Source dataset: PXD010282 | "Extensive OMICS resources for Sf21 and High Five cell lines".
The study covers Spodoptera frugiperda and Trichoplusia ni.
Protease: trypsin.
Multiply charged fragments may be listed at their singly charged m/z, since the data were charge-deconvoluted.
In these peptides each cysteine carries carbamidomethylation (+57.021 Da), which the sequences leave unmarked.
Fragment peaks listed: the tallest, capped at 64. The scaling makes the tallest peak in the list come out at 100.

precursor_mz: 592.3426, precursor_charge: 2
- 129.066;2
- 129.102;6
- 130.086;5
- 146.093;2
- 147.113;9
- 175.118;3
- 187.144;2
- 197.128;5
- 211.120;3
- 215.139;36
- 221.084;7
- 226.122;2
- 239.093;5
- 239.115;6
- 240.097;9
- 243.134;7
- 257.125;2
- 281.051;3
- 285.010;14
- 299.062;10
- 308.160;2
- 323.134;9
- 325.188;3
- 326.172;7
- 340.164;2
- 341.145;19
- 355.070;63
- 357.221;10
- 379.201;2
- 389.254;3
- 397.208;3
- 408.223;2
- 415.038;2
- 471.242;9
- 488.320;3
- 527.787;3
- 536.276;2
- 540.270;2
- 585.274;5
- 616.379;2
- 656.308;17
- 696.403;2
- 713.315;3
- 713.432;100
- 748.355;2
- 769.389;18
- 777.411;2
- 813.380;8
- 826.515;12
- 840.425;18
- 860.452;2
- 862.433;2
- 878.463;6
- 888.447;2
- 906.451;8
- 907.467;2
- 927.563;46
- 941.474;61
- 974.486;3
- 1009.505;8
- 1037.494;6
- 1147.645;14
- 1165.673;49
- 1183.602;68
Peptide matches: {"QQTLPQVITR": "99%"}
Formula: C51H90N16O16; Share of listed intensity explained: 30%; Bonds covered: 7 of 9; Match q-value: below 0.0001; Source protein: Microfibrillar-associated protein 1 (LOC113503395, A0A7E5WK96); Protein positions: 70-79; Precursor neutral mass: 1182.671 Da; Residues whose order the peaks leave open: I8-T9
Fragment ions:
y1: 175.118
b2-H2O: 239.115
b2-NH3: 240.097
b2: 257.125
PQV internal: 325.188
b3-H2O: 340.164
b3-NH3: 341.145
y6(2+): 357.221
y3: 389.254
y4: 488.320
y5: 616.379
y6-NH3: 696.403
y6: 713.432
y7: 826.515
y8: 927.563